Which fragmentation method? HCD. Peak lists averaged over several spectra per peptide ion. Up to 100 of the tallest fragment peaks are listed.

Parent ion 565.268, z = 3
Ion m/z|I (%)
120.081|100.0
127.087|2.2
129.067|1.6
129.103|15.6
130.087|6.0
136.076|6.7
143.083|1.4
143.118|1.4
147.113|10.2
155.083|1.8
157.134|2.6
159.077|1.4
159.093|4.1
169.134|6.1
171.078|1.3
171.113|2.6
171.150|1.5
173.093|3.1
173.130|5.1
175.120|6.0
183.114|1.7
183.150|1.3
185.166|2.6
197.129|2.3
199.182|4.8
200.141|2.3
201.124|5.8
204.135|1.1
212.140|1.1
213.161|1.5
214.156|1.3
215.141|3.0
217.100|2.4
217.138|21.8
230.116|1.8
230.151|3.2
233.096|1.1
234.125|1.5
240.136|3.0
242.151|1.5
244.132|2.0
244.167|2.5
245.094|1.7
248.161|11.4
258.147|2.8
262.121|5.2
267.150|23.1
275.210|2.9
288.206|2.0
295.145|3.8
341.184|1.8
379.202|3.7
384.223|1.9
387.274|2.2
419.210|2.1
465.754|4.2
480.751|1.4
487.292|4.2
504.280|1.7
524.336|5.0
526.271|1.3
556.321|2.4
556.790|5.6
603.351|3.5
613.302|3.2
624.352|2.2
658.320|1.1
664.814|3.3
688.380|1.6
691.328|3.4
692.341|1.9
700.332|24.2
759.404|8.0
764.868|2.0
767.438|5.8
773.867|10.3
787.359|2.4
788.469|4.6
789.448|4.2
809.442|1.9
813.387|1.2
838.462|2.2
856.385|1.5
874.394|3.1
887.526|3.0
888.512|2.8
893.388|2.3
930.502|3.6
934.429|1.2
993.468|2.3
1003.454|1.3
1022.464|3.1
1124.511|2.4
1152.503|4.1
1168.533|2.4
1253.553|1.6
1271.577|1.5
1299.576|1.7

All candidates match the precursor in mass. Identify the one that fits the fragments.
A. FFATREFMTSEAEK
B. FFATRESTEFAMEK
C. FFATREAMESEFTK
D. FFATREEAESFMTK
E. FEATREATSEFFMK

Answer: D
Matching the b and y ions to the spectrum gives 5 for A, 5 for B, 7 for C, 11 for D and 3 for E.

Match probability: 0.99
Peak assignments: imm F 120.081 | y12++ 700.332 | a2+ 267.150 | y1-H2O+ 129.103 | y2+ 248.161 | y13++ 773.867 | y1+ 147.113 | y1-NH3+ 130.087 | b2+ 295.145 | y3+ 379.202 | y12-H2O++ 691.328 | y11++ 664.814 | y5+ 613.302 | y2-H2O+ 230.151 | int AT 173.093 | b10+ 1168.533 | y13-H2O++ 764.868 | int AT-H2O 155.083 | y4+ 526.271 | y7+ 813.387 | int MT 233.096